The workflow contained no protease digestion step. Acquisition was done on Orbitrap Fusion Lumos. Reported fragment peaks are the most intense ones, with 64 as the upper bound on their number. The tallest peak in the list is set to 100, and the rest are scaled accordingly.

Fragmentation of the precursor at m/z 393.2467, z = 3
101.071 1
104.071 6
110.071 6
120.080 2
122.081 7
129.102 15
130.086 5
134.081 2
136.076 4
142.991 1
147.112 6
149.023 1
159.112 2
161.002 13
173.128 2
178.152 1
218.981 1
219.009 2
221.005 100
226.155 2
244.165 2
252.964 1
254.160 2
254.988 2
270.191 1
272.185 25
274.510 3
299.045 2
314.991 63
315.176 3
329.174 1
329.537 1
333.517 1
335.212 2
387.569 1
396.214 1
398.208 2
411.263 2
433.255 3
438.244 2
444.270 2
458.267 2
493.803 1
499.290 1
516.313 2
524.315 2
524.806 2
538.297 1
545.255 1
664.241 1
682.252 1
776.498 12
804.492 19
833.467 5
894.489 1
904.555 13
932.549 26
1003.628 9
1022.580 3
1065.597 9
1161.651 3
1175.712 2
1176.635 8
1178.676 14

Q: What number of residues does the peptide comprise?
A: The peptide has 9 residues.

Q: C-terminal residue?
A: K = lysine.

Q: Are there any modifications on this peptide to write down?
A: None.

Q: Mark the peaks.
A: y(1) = 147.112; b(2) = 270.191; b(6) = 804.492; b(7) = 932.549; b(8)^2+ = 516.313; y(1)-H2O = 129.102; y(1)-NH3 = 130.086; b(7)-NH3^2+ = 458.267; a(6) = 776.498; a(7) = 904.555; precursor-NH3^3+ = 387.569; imm Q = 101.071; imm H = 110.071

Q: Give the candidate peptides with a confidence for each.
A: RIRLQHQVK - 0.90

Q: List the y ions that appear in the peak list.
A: y1.

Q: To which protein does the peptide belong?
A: TATA-binding protein-associated factor 172 (BTAF1, O14981), residues 1366 to 1374.

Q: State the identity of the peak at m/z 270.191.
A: The m/z 270.191 peak is b(2), meaning the first 2 residues (RI), charge 1+.